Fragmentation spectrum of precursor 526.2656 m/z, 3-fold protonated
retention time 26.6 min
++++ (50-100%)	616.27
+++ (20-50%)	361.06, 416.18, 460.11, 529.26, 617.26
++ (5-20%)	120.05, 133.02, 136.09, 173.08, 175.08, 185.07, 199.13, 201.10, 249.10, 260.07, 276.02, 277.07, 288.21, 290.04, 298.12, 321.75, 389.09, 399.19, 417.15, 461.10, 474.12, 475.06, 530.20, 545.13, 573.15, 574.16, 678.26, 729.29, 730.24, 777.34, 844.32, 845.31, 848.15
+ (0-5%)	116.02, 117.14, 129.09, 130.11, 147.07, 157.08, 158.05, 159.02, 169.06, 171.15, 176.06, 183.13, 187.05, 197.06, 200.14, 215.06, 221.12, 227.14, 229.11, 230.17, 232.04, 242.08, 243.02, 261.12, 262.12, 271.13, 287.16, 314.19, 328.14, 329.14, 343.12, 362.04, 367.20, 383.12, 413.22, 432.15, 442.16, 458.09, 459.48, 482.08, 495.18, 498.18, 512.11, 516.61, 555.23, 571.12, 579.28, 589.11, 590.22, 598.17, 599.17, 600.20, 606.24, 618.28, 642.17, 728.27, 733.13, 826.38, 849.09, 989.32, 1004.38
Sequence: VC(+57.02)EALC(+57.02)DLSLQIR
Probability: 99%
PTMs: carbamidomethylation on C2 and carbamidomethylation on C6; Chemical formula: C65H113N19O22S2; Precursor mass error: +0.0 ppm; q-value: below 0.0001; Residues whose order the peaks leave open: V1-C2
What each peak is: y1 +R at 175.08, y2 +I at 288.21, y3 +Q at 416.18, y4 +L at 529.26, y5 +S at 616.27, y6 +L at 729.29, y7 +D at 844.32, y8 +C(+57.02) at 1004.38, b2 +VC(+57.02) at 260.07, b3 +E at 389.09, b4 +A at 460.11, b5 +L at 573.15, b6 +C(+57.02) at 733.13, b7 +D at 848.15, y1-H2O at 157.08, b5-H2O at 555.23, a2 at 232.04, a3 at 361.06, y3 13C at 417.15, b4 13C at 461.10, y4 13C at 530.20, b5 13C at 574.16, y5 13C at 617.26, y7 13C at 845.31, b7 13C at 849.09

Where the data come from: Species in the dataset: Drosophila melanogaster and Homo sapiens. Experimental condition: strain: S2. The sample was digested using trypsin. The mass spectrometer used for acquisition was Orbitrap Fusion. MS2 resolution: low (0.5 m/z tolerance).